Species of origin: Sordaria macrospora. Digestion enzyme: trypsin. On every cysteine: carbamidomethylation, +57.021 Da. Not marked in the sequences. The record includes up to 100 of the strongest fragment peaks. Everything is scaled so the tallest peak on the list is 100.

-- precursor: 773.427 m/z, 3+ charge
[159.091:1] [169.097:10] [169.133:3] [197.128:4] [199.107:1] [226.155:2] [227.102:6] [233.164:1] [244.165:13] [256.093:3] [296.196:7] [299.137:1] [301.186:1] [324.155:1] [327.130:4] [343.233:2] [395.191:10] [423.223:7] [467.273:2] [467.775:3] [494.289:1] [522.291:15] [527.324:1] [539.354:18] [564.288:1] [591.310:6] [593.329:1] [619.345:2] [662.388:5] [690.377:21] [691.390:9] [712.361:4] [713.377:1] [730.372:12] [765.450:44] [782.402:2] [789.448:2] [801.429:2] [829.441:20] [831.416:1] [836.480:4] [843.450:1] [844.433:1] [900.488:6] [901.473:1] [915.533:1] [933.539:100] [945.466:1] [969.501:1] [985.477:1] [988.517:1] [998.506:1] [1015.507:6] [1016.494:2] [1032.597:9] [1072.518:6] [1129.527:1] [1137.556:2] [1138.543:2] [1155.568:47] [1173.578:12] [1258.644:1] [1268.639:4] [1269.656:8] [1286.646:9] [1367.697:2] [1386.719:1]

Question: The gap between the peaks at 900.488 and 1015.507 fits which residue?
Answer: The residue mass of aspartate (D) is 115.027, which matches the gap of 115.019.

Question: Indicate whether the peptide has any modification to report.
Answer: Yes, as follows: cyclisation to pyroglutamate on the N-terminus.

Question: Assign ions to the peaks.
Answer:
- y2 +PK, 244.165
- y3 +V, 343.233
- y5 +PV, 539.354
- y7 +PE, 765.450
- y8 +A, 836.480
- y9 +P, 933.539
- y9(2+), 467.273
- y10 +V, 1032.597
- y18(2+), 915.533
- b6, 730.372
- b7 +V, 829.441
- b8 +A, 900.488
- b9 +D, 1015.507
- b10 +G, 1072.518
- b11 +T, 1173.578
- b12 +I, 1286.646
- b19(2+), 988.517
- y2-H2O, 226.155
- b6-H2O, 712.361
- b11-H2O, 1155.568
- b12-H2O, 1268.639
- b13-H2O, 1367.697
- internal PA, 169.097
- internal VP-CO, 169.133
- internal VP, 197.128
- internal PE-CO, 199.107
- internal PE, 227.102
- internal PVV, 296.196
- internal PEP, 324.155
- internal PAPE, 395.191
- internal PEPV, 423.223
- internal PEPVV, 522.291
- internal PAPEPV, 591.310
- internal PEPVVP, 619.345

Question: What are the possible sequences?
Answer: (pyro)-QVYDKLVADGTIVPAPEPVVPK, very strong